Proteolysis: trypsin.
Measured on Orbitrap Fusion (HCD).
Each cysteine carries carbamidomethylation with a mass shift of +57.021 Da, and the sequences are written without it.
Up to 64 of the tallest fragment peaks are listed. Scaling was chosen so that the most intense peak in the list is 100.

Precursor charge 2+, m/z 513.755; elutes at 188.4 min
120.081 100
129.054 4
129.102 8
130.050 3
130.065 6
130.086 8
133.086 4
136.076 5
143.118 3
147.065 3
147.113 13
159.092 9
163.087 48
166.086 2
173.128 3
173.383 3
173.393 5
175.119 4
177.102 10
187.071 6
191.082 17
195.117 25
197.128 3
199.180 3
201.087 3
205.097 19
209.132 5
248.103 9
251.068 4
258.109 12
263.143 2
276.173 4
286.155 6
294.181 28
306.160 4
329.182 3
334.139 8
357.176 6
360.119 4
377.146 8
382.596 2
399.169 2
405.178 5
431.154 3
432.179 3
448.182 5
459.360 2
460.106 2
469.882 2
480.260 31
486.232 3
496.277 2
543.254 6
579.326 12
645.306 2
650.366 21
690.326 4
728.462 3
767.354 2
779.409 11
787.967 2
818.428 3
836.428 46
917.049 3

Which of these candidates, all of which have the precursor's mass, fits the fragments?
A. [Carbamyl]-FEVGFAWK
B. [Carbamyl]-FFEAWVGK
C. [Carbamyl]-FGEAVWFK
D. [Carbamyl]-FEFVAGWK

C. Counting the matched b and y ions gives 3 for A, 3 for B, 11 for C and 3 for D.

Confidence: probable, 85%
Matched peaks: y1 (147.113), y2 (294.181), y3 (480.260), y4 (579.326), y5 (650.366), y6 (779.409), y7 (836.428), b1 (191.082), b2 (248.103), b3 (377.146), b4 (448.182), y1-H2O (129.102), y1-NH3 (130.086), y2-H2O (276.173), a1 (163.087), internal-GE (187.071), internal-EA (201.087), internal-GEA (258.109), internal-VW (286.155), internal-GEAV (357.176), internal-EAVW (486.232), imm F (120.081), imm W (159.092)